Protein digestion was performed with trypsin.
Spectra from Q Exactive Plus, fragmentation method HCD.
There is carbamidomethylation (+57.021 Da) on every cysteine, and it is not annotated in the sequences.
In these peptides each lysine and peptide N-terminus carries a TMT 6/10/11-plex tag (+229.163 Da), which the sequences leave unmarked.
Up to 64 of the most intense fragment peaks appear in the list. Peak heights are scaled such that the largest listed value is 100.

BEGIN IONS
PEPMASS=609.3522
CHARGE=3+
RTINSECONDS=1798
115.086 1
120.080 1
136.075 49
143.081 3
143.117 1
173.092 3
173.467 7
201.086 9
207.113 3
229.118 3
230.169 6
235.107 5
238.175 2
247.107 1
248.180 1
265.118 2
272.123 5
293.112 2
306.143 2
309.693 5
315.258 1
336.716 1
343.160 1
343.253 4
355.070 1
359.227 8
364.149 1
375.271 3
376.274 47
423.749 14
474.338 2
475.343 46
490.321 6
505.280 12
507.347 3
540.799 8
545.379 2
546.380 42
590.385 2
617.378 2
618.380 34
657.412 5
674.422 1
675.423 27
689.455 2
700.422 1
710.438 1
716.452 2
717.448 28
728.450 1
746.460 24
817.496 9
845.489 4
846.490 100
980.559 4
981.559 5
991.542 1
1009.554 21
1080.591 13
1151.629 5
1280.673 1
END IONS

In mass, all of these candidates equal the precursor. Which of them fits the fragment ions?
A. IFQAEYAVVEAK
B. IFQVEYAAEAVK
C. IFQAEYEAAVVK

Answer: B, IFQVEYAAEAVK.

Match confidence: 0.99
Labelled peaks: int. AA-CO at 115.086, F immonium at 120.080, Y immonium at 136.075, int. AA at 143.081, int. AE-CO at 173.092, int. AE at 201.086, int. YA-CO at 207.113, int. VE at 229.118, intact tag at 230.169, int. YA at 235.107, y2^2 at 238.175, int. EY-CO at 265.118, int. AAE at 272.123, int. EY at 293.112, int. YAA at 306.143, a1 at 315.258, int. AAEA at 343.160, b1 at 343.253, int. EYA at 364.149, y1 at 376.274, y2 at 475.343, b2 at 490.321, y3 at 546.380, a3 at 590.385, b3 at 618.380, y4-H2O at 657.412, y4 at 675.423, a4 at 689.455, b4-NH3 at 700.422, b4 at 717.448, y5-H2O at 728.450, y5 at 746.460, y6 at 817.496, b5 at 846.490, y7 at 980.559, a6 at 981.559, b6-H2O at 991.542, b6 at 1009.554, b7 at 1080.591, b8 at 1151.629, b9 at 1280.673